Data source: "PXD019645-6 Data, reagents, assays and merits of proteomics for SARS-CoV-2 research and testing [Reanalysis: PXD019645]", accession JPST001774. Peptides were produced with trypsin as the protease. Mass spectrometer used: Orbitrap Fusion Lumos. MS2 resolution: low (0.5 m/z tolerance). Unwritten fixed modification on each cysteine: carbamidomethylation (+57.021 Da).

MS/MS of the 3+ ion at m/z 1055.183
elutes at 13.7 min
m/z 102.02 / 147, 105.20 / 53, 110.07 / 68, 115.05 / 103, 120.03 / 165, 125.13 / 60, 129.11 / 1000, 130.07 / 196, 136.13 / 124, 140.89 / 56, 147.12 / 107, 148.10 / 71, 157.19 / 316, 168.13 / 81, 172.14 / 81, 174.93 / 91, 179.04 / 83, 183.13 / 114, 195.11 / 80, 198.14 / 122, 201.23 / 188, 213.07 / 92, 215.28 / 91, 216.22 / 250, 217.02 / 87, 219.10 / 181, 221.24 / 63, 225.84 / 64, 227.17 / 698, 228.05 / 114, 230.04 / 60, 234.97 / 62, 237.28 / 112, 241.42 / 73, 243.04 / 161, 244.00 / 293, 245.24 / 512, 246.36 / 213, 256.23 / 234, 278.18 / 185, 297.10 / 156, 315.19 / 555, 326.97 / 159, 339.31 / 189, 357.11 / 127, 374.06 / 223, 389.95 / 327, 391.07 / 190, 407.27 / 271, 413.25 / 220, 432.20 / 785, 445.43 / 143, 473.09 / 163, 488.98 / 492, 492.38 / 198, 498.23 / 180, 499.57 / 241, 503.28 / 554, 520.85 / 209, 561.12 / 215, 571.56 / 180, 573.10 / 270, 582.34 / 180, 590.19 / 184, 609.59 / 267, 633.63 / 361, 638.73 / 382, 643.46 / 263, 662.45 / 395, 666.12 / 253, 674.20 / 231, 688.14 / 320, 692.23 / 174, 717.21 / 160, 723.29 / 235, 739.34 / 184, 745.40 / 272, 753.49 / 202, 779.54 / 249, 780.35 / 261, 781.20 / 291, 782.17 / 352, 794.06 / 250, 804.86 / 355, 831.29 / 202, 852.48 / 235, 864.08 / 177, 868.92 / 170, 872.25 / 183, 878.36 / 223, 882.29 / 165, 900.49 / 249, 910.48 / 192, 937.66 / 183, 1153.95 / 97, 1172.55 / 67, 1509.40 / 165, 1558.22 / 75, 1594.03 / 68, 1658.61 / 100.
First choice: SKVLEVAKDFPEYTFAIADEEDYAGEVK
Probability: 0.90
Modifications: none | Monoisotopic mass: 3162.5285 Da | Intensity explained: 25% | Bond coverage: 9 of 27 | Observed mass: 3162.527 Da | Order not fixed by the main ion series: S1-K2, L4-T14, F15-A16, I17-E20, D22-Y23, G25-V27
Fragment ions:
imm. F	120.03
y(1)-18	129.11
imm. Y	136.13
y(1)	147.12
b(2)-18	198.14
b(2)	216.22
b(3)-18	297.10
b(3)	315.19
y(4)	432.20
y(5)	503.28
b(16)^3	609.59
y(7)	781.20
b(14)^2	804.86
b(15)-18^2	868.92
y(8)	910.48
b(27)^2	1509.40